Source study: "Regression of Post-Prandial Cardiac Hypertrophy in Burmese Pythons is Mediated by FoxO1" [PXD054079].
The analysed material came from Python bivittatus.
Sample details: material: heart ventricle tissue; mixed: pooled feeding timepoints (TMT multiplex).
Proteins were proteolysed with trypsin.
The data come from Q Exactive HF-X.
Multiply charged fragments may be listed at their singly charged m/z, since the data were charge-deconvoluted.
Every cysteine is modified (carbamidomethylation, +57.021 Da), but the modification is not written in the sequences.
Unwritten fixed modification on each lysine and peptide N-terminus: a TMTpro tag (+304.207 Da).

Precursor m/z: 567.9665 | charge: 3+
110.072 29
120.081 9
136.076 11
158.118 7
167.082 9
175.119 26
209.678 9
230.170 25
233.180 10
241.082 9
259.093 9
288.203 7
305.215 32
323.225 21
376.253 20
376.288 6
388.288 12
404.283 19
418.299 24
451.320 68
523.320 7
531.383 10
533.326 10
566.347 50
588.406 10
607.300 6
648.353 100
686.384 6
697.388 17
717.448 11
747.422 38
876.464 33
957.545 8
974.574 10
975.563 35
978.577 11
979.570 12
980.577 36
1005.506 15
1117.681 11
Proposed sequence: VEDVEEMDK (99%)
Mods: only the fixed ones
Calculated mass: 1700.8788 Da
Precursor mass error: -0.7 ppm
Explained intensity: 51%
Taxon: Python bivittatus
Fragment ions:
110.072 29 ?
120.081 9 ?
136.076 11 ?
158.118 7 ?
167.082 9 ?
175.119 26 ?
209.678 9 ?
230.170 25 ?
233.180 10 ?
241.082 9 internal EE-18
259.093 9 internal EE
288.203 7 ?
305.215 32 whole tag
323.225 21 ?
376.253 20 ?
376.288 6 a1
388.288 12 ?
404.283 19 b1
418.299 24 ?
451.320 68 y1
523.320 7 ?
531.383 10 ?
533.326 10 b2
566.347 50 y2
588.406 10 ?
607.300 6 ?
648.353 100 b3
686.384 6 ?
697.388 17 y3
717.448 11 ?
747.422 38 b4
876.464 33 b5
957.545 8 ?
974.574 10 ?
975.563 35 ?
978.577 11 ?
979.570 12 ?
980.577 36 ?
1005.506 15 b6
1117.681 11 ?